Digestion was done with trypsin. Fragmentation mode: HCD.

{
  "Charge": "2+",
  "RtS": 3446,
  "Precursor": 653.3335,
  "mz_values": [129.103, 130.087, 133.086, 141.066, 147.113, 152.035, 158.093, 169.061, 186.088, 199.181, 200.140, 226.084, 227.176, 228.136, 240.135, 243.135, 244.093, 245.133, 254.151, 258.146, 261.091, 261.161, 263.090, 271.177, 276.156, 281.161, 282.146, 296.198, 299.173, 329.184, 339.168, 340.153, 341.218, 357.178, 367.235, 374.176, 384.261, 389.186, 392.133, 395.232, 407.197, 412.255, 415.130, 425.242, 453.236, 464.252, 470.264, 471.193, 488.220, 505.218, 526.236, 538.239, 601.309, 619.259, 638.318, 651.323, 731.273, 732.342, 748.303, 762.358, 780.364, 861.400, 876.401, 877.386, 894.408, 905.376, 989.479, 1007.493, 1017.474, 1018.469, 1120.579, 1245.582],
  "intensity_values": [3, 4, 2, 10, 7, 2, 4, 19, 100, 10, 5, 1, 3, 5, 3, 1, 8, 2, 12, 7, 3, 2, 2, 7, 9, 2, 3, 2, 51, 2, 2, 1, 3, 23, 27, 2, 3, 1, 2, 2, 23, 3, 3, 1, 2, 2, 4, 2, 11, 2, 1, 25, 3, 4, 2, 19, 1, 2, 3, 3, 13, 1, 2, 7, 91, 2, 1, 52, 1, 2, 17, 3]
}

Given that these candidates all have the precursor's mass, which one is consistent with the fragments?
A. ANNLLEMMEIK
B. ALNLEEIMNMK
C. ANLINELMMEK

Choice C, ANLINELMMEK. b and y ions that find a matching peak: 5 for A, 5 for B and 12 for C.

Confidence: 99%
Peaks accounted for: y1 at 147.113; y2 at 276.156; y3 at 407.197; y4 at 538.239; y5 at 651.323; y6 at 780.364; y7 at 894.408; y8 at 1007.493; y9 at 1120.579; b2 at 186.088; b3 at 299.173; b4 at 412.255; y1-H2O at 129.103; y1-NH3 at 130.087; y2-H2O at 258.146; y3-H2O at 389.186; y6-H2O at 762.358; y7-H2O at 876.401; y7-NH3 at 877.386; y8-H2O at 989.479; b2-NH3 at 169.061; b3-H2O at 281.161; b3-NH3 at 282.146; b4-NH3 at 395.232; b6-NH3 at 638.318; a2 at 158.093; a3 at 271.177; a4 at 384.261; int LI-CO at 199.181; int NL-CO at 200.140; int NE-H2O at 226.084; int LI at 227.176; int NL at 228.136; int EL at 243.135; int NE at 244.093; int LM at 245.133; int ME at 261.091; int MM at 263.090; int INE-H2O at 339.168; int NLI at 341.218; int INE at 357.178; int ELM at 374.176; int MME at 392.133; int LINE at 470.264; int NELM at 488.220; int ELMM at 505.218